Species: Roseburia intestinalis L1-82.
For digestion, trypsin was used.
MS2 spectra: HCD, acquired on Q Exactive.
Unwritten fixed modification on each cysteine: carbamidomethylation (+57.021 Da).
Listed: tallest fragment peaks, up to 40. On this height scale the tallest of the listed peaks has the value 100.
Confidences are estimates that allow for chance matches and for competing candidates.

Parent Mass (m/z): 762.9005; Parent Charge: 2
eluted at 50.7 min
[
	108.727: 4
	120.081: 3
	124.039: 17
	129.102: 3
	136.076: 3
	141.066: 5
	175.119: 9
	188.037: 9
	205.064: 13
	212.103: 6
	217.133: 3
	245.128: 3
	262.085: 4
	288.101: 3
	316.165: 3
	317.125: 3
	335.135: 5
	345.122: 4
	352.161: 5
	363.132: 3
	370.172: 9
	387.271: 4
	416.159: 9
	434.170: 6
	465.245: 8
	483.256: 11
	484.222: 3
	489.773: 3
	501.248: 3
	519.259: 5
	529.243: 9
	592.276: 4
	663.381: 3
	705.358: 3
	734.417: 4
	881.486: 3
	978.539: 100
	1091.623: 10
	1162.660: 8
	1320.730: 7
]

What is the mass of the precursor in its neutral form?
1523.786 Da. Working: subtract the proton mass 1.00728 from the m/z, then multiply by 2.

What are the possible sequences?
GM(ox)GTAIPFAFEIVR (prob. 0.99)

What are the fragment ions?
978.539: y(8) | 205.064: b(2) | 483.256: b(6)-CH4SO | 1091.623: y(9) | 416.159: b(5)-H2O | 175.119: y(1) | 370.172: b(5)-CH4SO | 529.243: b(6)-H2O | 1162.660: y(10) | 1320.730: y(12) | 434.170: b(5) | 141.066: b(2)-CH4SO | 345.122: b(4)-H2O | 262.085: b(3) | 734.417: y(6) | 387.271: y(3) | 592.276: int(PFAFE) | 316.165: int(PFA) | 120.081: immonium F | 881.486: y(7) | 217.133: int(PF-CO) | 705.358: int(PFAFEI) | 245.128: int(PF) | 663.381: y(5) | 489.773: y(8)^2 | 363.132: b(4)

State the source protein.
DJ-1 family protein (inhA, C7G7B3), residues 151 to 164.